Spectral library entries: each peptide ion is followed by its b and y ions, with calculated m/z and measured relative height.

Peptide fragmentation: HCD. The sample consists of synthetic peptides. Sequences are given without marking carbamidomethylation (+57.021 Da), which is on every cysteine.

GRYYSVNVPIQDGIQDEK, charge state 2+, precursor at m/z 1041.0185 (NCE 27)
147.113, 53 "y1"
214.130, 28 "b2"
276.155, 310 "y2"
391.182, 127 "y3"
519.241, 141 "y4"
540.257, 47 "b4"
627.289, 28 "b5"
689.346, 514 "y6"
726.357, 115 "b6"
781.902, 18 "b14(2+)"
804.373, 123 "y7"
840.400, 100 "b7"
903.444, 50 "b16(2+)"
932.432, 96 "y8"
939.468, 999 "b8"
967.966, 72 "b17(2+)"
1012.508, 34 "y17(2+)"
1036.521, 22 "b9"
1045.516, 23 "y9"
1142.569, 789 "y10"
1149.605, 188 "b10"
1241.637, 75 "y11"
1277.664, 134 "b11"
1355.680, 73 "y12"
1392.691, 388 "b12"
1449.712, 28 "b13"
1454.749, 29 "y13"
1541.781, 26 "y14"
1562.796, 147 "b14"
1690.855, 72 "b15"
1805.882, 248 "b16"

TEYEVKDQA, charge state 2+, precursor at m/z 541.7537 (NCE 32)
218.114, 28 "y2"
231.098, 999 "b2"
333.140, 48 "y3"
394.161, 81 "b3"
426.709, 40 "y7(2+)"
433.201, 4 "b7(2+)"
461.235, 432 "y4"
523.203, 51 "b4"
560.304, 430 "y5"
622.272, 14 "b5"
689.346, 214 "y6"
852.410, 470 "y7"
865.394, 18 "b7"
981.452, 16 "y8"
993.452, 6 "b8"

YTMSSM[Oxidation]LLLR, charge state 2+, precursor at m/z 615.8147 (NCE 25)
175.119, 120 "y1"
265.118, 526 "b2"
288.203, 138 "y2"
374.723, 12 "y6(2+)"
396.159, 26 "b3"
401.287, 95 "y3"
418.239, 10 "y7(2+)"
483.191, 42 "b4"
483.759, 345 "y8(2+)"
514.371, 73 "y4"
534.283, 145 "y9(2+)"
661.407, 68 "y5"
748.439, 288 "y6"
835.471, 701 "y7"
943.426, 15 "b8"
966.511, 999 "y8"
1067.559, 203 "y9"

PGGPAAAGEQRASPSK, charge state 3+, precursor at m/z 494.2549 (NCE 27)
147.113, 193 "y1"
155.081, 249 "b2"
212.103, 178 "b3"
331.198, 79 "y3"
380.193, 59 "b5"
387.217, 115 "y7(2+)"
418.230, 42 "y4"
451.230, 81 "b6"
480.249, 73 "y9(2+)"
515.767, 153 "y10(2+)"
532.268, 47 "b12(2+)"
551.286, 159 "y11(2+)"
575.784, 115 "b13(2+)"
586.805, 102 "y12(2+)"
635.331, 360 "y13(2+)"
663.842, 535 "y14(2+)"
667.826, 171 "b15(2+)"
692.352, 999 "y15(2+)"
959.490, 47 "y9"

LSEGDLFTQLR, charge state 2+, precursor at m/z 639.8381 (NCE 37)
175.119, 451 "y1"
201.123, 378 "b2"
288.203, 192 "y2"
330.166, 12 "b3"
332.692, 6 "y5(2+)"
387.187, 60 "b4"
416.262, 222 "y3"
502.214, 71 "b5"
517.309, 785 "y4"
615.298, 8 "b6"
664.378, 999 "y5"
777.462, 818 "y6"
892.489, 221 "y7"
949.510, 753 "y8"
1078.553, 420 "y9"
1165.585, 431 "y10"

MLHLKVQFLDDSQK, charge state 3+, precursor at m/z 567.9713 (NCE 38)
147.113, 500 "y1"
245.132, 125 "b2"
248.141, 72 "b4(2+)"
275.171, 149 "y2"
312.189, 15 "b5(2+)"
361.723, 22 "b6(2+)"
362.203, 591 "y3"
382.191, 999 "b3"
425.752, 19 "b7(2+)"
477.230, 446 "y4"
495.275, 302 "b4"
499.286, 45 "b8(2+)"
540.272, 24 "y9(2+)"
555.828, 22 "b9(2+)"
592.257, 681 "y5"
604.320, 98 "y10(2+)"
613.342, 32 "b10(2+)"
623.370, 83 "b5"
660.862, 84 "y11(2+)"
670.855, 30 "b11(2+)"
705.341, 450 "y6"
714.371, 15 "b12(2+)"
722.438, 68 "b6"
729.391, 100 "y12(2+)"
778.401, 12 "b13(2+)"
785.933, 17 "y13(2+)"
850.497, 64 "b7"
852.410, 402 "y7"
980.468, 103 "y8"
997.565, 32 "b8"
1079.537, 208 "y9"
1207.632, 125 "y10"
1320.716, 48 "y11"
1340.703, 10 "b11"

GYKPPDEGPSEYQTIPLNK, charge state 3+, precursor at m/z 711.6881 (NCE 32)
147.113, 26 "y1"
221.092, 17 "b2"
236.150, 8 "y4(2+)"
261.156, 206 "y2"
349.187, 19 "b3"
374.240, 46 "y3"
394.185, 6 "b7(2+)"
407.245, 5 "y7(2+)"
446.240, 19 "b4"
471.293, 999 "y4"
488.777, 7 "y8(2+)"
579.259, 17 "b11(2+)"
584.377, 97 "y5"
645.340, 15 "y11(2+)"
658.320, 20 "b6"
660.791, 5 "b12(2+)"
685.424, 169 "y6"
724.820, 6 "b13(2+)"
775.344, 5 "b14(2+)"
787.362, 41 "b7"
813.483, 95 "y7"
844.384, 87 "b8"
892.939, 59 "y16(2+)"
956.986, 11 "y17(2+)"
976.546, 73 "y8"
1028.468, 21 "b10"
1105.589, 15 "y9"
1157.511, 81 "b11"
1192.621, 16 "y10"
1289.674, 5 "y11"
1320.574, 23 "b12"
1448.633, 6 "b13"

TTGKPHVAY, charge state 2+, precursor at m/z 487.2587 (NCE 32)
182.081, 677 "y1"
203.103, 682 "b2"
253.118, 644 "y2"
311.669, 238 "b6(2+)"
357.700, 21 "y6(2+)"
361.203, 231 "b7(2+)"
386.211, 82 "y7(2+)"
388.219, 79 "b4"
396.722, 221 "b8(2+)"
436.735, 281 "y8(2+)"
489.246, 105 "y4"
586.298, 843 "y5"
622.331, 825 "b6"
714.393, 68 "y6"
721.399, 253 "b7"
771.415, 999 "y7"
792.436, 68 "b8"
872.462, 227 "y8"

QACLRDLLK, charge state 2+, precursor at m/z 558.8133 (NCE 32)
147.113, 999 "y1"
200.103, 130 "b2"
260.197, 332 "y2"
360.134, 63 "b3"
372.677, 83 "b6(2+)"
373.281, 280 "y3"
379.250, 13 "y6(2+)"
429.219, 107 "b7(2+)"
459.266, 105 "y7(2+)"
485.761, 226 "b8(2+)"
488.308, 54 "y4"
494.784, 116 "y8(2+)"
629.319, 46 "b5"
644.409, 113 "y5"
744.346, 339 "b6"
757.493, 126 "y6"
857.430, 330 "b7"
917.524, 454 "y7"
970.514, 518 "b8"
988.561, 216 "y8"